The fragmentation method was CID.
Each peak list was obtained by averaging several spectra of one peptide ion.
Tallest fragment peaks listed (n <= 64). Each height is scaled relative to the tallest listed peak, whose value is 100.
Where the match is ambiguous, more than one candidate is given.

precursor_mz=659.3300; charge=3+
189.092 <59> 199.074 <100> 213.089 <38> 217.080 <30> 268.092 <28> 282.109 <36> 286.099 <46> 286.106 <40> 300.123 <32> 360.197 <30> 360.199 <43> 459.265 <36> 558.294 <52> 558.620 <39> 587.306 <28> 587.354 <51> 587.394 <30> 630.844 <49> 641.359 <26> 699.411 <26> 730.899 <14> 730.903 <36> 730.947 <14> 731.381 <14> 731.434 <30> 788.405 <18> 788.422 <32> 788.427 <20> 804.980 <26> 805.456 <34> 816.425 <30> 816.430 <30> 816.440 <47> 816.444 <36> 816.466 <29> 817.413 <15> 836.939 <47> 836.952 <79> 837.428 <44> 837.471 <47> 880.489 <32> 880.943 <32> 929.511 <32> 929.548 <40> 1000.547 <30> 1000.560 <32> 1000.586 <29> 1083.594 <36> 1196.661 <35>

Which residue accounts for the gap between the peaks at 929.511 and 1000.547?
The spacing of 71.036 matches alanine (A), whose residue mass is 71.037.

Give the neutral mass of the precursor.
Computed: 1974.968 Da. Method: (m/z − 1.00728) × 3.

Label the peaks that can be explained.
360.199 y4 | 459.265 y5 | 587.354 y6 | 816.430 y8 | 929.511 y9 | 1000.547 y10 | 630.844 y12 2+ | 730.899 y14 2+ | 788.405 y15 2+ | 836.939 y16 2+ | 558.294 y16 3+ | 587.306 y17 3+ | 217.080 b2 | 1083.594 y11-CH4SO | 1196.661 y12-CH4SO | 199.074 b2-H2O | 286.106 b3-H2O | 189.092 a2 | 282.109 int(SPD-H2O) | 300.123 int(SPD) | 558.620 y16 3+ M+1 | 837.428 y16 2+ M+1

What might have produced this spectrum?
DTSPDSLLM[Oxidation]ALNDKVGAGR (prob. 0.99)